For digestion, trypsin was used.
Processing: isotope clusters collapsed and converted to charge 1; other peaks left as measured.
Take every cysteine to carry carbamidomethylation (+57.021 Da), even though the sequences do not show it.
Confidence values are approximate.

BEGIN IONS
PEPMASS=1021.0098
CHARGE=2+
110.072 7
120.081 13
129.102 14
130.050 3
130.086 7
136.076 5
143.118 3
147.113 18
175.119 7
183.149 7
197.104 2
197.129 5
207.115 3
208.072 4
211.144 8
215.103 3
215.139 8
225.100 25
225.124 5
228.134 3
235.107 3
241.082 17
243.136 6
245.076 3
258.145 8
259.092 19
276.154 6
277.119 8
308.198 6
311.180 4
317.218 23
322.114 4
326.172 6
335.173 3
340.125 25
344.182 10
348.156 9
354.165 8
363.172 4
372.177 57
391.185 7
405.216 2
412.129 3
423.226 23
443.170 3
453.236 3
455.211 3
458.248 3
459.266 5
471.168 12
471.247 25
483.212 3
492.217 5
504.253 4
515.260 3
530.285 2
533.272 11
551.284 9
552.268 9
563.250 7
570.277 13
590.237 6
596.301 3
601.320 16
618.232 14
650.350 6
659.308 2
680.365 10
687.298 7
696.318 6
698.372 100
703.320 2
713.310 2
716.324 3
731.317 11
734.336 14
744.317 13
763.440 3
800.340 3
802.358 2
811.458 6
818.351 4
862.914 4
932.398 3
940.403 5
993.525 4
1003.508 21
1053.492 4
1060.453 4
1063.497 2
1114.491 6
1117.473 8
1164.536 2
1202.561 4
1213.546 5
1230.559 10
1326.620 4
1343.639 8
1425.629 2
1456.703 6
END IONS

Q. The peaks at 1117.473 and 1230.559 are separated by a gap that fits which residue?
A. The observed gap, 113.086, agrees with the residue mass of leucine or isoleucine (L/I), 113.084.

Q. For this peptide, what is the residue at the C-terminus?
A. Lysine, i.e. K.

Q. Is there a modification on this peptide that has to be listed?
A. The answer is no.

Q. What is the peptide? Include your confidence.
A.
- SHDMFLSNQGLLPPIDEK: 99%

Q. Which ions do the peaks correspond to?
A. 698.372 [y6]; 340.125 [b3]; 225.100 [b2]; 423.226 [internal-PPID]; 147.113 [y1]; 601.320 [y5]; 618.232 [b5]; 129.102 [y1-H2O]; 120.081 [imm F]; 471.168 [b4]; 731.317 [b6]; 680.365 [y6-H2O]; 1230.559 [b11]; 552.268 [internal-PPIDE]; 258.145 [y2-H2O]; 1117.473 [b10]; 1343.639 [b12]; 130.086 [y1-NH3]; 391.185 [y3]; 110.072 [imm H]; 590.237 [a5]; 811.458 [y7]; 276.154 [y2]; 326.172 [internal-PID]; 308.198 [internal-LPP]; 1213.546 [b11-NH3]; 1060.453 [b9]; 1202.561 [a11]; 322.114 [b3-H2O]; 818.351 [b7]; 1326.620 [b12-NH3]; 800.340 [b7-H2O]; 455.211 [internal-PIDE]; 932.398 [b8]; 443.170 [a4]; 197.104 [a2]; 703.320 [a6]; 713.310 [b6-H2O]

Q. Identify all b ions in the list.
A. b2, b3, b4, b5, b6, b7, b8, b9, b10, b11 and b12.